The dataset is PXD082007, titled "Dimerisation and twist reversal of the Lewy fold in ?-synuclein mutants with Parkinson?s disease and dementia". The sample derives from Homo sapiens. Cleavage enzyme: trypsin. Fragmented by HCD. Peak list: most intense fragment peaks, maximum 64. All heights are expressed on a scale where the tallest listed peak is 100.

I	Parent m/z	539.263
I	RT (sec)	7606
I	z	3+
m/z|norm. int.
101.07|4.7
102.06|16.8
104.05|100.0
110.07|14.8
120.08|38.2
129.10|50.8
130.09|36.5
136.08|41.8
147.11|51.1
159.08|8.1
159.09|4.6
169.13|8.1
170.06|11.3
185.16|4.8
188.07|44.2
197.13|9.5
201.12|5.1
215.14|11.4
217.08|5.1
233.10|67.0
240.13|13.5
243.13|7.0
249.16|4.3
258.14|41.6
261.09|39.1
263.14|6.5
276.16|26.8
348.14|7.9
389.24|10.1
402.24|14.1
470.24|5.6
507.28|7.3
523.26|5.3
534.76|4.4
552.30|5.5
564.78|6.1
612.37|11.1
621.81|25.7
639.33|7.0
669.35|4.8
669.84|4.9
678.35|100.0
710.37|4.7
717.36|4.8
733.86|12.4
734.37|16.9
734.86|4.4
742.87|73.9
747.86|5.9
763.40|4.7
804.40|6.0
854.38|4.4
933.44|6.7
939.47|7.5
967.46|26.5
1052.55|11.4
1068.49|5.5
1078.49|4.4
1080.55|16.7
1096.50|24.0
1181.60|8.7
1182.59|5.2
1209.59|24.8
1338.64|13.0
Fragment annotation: 147.11 y(1) +K | 276.16 y(2) +E | 389.24 y(3) +I | 552.30 y(4) +Y | 639.33 y(5) +S | 710.37 y(6) +A | 507.28 y(8)(2+) +RF | 564.78 y(9)(2+) +D | 621.81 y(10)(2+) +N | 678.35 y(11)(2+) +L | 742.87 y(12)(2+) +E | 261.09 b(2) +ME | 129.10 y(1)-H2O | 130.09 y(1)-NH3 | 258.14 y(2)-H2O | 669.35 y(11)-H2O(2+) | 669.84 y(11)-NH3(2+) | 733.86 y(12)-H2O(2+) | 233.10 a(2) | 159.08 internal-AS | 215.14 internal-EL-CO | 243.13 internal-EL | 102.06 imm. E | 104.05 imm. M | 120.08 imm. F | 136.08 imm. Y | 734.37 y(12)-H2O(2+) 13C
Suggested sequence: MELNDRFASYIEK - near certain
Formula: C71H110N18O23S; Monoisotopic mass: 1614.7712 Da; Explained intensity: 69%; Protein match: Glial fibrillary acidic protein (GFAP, P14136); Position in protein: 74-86; Peptide ends: one end was not made by the enzyme